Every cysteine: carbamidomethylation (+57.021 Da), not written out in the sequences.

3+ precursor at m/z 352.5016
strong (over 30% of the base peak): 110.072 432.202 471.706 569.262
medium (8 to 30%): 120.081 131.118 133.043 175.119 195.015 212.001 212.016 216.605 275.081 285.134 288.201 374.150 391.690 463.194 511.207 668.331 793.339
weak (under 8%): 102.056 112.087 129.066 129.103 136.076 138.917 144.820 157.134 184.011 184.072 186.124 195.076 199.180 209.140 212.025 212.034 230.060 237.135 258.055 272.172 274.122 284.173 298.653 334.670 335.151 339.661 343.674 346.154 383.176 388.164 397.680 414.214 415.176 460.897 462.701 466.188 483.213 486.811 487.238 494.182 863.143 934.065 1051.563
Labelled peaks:
Imm-H 110.07
Imm-R-17 112.09
Imm-C(cam) 133.04
y1 175.12
int VH-28 209.14
y3^2+ 216.61
int VH 237.14
b2 274.12
int CN 275.08
y4^2+ 285.13
y5^2+ 334.67
y2 335.15
int CNV 374.15
y6-17^2+ 383.18
b3 388.16
y6^2+ 391.69
y3-17 415.18
y3 432.20
y7-17^2+ 463.19
y7^2+ 471.71
b4 487.24
int CNVH 511.21
y4 569.26
y5 668.33
Sequences that fit: {"LCNVHPCR": "high"}
Theoretical neutral mass: 1054.4801 Da
Error: +2.8 ppm
Matched intensity: 72%
Source protein: A disintegrin and metalloproteinase with thrombospondin motifs 12 (ADAMTS12, P58397)
Taxon: Homo sapiens

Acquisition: Species: Homo sapiens. Sample details: strain: U2OS; material: cells; method: Q Exactive HF; fraction: F4. Protein digestion was performed with trypsin. MS/MS fragmentation: HCD.